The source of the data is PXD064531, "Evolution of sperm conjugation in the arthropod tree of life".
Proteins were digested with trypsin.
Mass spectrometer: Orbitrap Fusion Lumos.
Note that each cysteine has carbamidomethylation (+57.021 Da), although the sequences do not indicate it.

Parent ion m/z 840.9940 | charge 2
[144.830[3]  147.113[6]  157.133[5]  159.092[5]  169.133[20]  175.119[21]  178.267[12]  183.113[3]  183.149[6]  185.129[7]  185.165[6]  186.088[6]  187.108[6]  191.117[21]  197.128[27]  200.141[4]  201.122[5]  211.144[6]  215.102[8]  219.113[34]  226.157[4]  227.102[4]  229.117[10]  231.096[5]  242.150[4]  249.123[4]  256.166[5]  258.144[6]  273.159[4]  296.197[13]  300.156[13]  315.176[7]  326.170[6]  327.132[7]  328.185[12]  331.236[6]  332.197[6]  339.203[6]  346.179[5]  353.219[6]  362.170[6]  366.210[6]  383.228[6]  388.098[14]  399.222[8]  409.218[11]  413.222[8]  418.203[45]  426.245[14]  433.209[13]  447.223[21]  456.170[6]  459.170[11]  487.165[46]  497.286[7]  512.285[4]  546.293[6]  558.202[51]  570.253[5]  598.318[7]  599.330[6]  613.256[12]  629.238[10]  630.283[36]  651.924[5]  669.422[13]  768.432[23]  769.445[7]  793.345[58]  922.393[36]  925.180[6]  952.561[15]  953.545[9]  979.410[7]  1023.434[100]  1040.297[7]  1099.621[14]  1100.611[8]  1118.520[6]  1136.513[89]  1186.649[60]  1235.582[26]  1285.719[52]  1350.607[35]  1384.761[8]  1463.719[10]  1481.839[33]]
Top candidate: AKPVVSFIAGLTAPPGR 99%
Mods: none
Chemical formula: C78H129N21O20
Theoretical neutral mass: 1679.9723 Da
Precursor error: +0.7 ppm
Explained intensity: 20%
Cleavages seen: 9 of 16
Protein match: ATP-citrate synthase/succinyl-CoA ligase C-terminal domain-containing protein (g.8940, A0A1B6F7H0)
Location: 141-157
Order taken from the database: A1-K2, P3-V4, I8-A9, G10-T12, P14-G16
Peak annotations:
175.119,y1
183.113,b2-17
200.141,b2
409.218,y4-17
426.245,y4
497.286,y5
768.432,y8
952.561,y10
953.545,b10-17
1099.621,y11
1186.649,y12
1285.719,y13
1481.839,y15
Another precursor seems to contribute: FAIDVLTEYPDNER/2 at m/z 841.41, with b2 219.113, b3 332.197, y3 418.203, b4 447.223, b5 546.293, y5 630.283, y6 793.345, y7 922.393, y8 1023.434, y9 1136.513, y10 1235.582, y11 1350.607